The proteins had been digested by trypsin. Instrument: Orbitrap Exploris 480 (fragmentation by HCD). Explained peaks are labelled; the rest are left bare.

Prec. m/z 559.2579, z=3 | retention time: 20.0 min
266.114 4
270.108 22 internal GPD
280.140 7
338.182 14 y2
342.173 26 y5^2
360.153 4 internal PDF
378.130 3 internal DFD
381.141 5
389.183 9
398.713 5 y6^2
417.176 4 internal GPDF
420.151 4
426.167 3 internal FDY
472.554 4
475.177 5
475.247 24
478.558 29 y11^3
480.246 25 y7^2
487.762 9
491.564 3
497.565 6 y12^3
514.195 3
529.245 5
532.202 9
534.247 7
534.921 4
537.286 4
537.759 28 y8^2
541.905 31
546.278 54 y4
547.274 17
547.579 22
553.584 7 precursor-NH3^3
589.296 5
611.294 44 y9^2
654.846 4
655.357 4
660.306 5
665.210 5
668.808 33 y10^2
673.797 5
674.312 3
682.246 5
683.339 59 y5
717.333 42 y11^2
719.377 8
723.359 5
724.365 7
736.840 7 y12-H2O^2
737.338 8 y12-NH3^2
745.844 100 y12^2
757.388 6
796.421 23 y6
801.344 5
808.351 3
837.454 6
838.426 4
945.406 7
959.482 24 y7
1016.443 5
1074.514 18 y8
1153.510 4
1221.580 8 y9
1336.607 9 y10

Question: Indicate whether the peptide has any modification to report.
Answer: No, nothing to report.

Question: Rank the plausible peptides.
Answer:
1) GQGPDFDYLHAHYR | 99%